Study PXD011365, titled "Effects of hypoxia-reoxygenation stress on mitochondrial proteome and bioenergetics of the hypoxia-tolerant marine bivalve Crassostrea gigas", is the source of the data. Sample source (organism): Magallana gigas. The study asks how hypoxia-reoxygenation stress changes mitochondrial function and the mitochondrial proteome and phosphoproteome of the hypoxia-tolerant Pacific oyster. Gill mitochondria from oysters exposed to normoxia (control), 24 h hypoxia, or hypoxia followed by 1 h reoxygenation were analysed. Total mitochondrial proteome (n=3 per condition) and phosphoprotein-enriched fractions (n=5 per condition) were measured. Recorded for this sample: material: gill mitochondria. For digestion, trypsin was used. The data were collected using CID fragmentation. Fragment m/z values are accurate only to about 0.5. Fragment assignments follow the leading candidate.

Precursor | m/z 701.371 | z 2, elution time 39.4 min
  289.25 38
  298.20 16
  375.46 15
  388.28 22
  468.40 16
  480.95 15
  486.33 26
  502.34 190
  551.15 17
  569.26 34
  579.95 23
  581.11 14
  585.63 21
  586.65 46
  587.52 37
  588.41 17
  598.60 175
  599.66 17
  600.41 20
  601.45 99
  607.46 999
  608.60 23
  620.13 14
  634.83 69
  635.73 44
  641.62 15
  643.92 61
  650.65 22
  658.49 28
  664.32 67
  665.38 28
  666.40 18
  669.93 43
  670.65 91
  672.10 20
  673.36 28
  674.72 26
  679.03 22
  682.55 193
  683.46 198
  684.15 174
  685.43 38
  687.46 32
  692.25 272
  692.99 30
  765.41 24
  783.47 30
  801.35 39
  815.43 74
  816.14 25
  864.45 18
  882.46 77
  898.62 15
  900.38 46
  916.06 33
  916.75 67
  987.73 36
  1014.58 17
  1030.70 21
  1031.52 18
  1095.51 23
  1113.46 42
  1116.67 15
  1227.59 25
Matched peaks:
y(11)^2: 607.46
prec-18^2: 692.25
b(7)-17: 683.46
b(7)-18: 682.55
y(4): 502.34
y(11)-18^2: 598.60
y(5): 601.45
b(9)-18: 882.46
y(7): 815.43
y(8): 916.75
b(9): 900.38
b(11): 1113.46
b(8): 801.35
y(6)-17: 685.43
y(2): 289.25
y(9): 987.73
b(6)-18: 569.26
b(8)-18: 783.47
b(5): 486.33
b(12): 1227.59
b(11)-18: 1095.51
y(3): 388.28
b(10): 1014.58
What it could be: {"TSPEATLTVNVNR": "99%"}
PTMs: none | Molecular formula: C58H100N18O22 | Calculated mass: 1400.7260 Da | Explained intensity: 68% | Cleavages seen: 9 of 12 | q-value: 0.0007 | Observed mass: 1400.727 Da